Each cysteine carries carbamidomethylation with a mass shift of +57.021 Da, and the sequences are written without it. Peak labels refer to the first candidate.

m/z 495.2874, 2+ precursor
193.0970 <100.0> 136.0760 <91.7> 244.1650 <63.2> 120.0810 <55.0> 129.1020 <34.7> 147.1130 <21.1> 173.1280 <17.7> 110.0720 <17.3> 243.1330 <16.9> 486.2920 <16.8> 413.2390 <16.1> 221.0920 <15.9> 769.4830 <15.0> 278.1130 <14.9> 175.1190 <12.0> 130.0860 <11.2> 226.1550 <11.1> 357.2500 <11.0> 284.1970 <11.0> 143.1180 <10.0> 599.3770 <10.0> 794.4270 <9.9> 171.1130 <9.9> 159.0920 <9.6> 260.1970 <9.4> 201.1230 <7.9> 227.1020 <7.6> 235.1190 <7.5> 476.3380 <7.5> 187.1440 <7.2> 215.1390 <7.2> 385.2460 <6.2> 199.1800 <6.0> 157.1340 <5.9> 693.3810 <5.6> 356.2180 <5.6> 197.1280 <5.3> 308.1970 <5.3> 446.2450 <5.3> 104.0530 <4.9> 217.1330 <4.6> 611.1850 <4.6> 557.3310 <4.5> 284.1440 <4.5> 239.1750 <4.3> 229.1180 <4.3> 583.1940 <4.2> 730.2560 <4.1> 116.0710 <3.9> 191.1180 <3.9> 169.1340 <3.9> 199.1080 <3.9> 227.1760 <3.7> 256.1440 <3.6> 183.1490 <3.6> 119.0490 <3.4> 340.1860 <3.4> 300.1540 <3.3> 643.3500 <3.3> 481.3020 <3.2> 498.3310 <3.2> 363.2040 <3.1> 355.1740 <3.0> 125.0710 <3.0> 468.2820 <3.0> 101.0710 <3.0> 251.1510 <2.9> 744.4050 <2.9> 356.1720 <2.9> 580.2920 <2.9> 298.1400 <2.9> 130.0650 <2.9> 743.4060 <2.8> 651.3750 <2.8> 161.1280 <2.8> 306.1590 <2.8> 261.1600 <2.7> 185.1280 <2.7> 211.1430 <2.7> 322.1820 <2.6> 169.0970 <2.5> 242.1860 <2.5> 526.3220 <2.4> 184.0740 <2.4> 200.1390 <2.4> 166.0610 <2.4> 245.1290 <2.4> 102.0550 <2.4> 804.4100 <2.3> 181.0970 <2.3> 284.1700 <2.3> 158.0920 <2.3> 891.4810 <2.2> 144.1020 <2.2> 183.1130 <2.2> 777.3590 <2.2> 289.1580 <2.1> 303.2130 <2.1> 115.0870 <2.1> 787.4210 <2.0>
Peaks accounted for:
  147.1130 y1
  244.1650 y2
  357.2500 y3
  486.2920 y4
  599.3770 y5
  769.4830 y7
  385.2460 y7++
  221.0920 b2
  278.1130 b3
  129.1020 y1-H2O
  130.0860 y1-NH3
  226.1550 y2-H2O
  468.2820 y4-H2O
  193.0970 a2
  143.1180 internal GL-CO
  171.1130 internal GL
  183.1490 internal LP-CO
  199.1800 internal LL-CO
  211.1430 internal LP
  215.1390 internal LE-CO
  227.1760 internal LL
  243.1330 internal LE
  284.1970 internal GLL
  340.1860 internal ELP
  356.2180 internal LLE
  413.2390 internal GLLE
  102.0550 immonium E
  136.0760 immonium Y
Likeliest peptide: GYGLLELPK [0.99]
PTMs: none
Chemical formula: C47H76N10O13
Monoisotopic mass: 988.5593 Da
Precursor mass error: +0.9 ppm
Species: Neurospora crassa
Order taken from the database: G1-Y2

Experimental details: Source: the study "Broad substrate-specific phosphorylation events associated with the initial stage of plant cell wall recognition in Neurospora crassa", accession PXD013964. The specimen is from Neurospora crassa. Sample details: strain: FGSC 2489; genotype: wild type; medium: Vogel's salts, pre-grown on 2% sucrose; treatment: glucomannodextrins; dose: 2 mM; time: 2 minute. Digested with trypsin. Mass spectrometer: Q Exactive.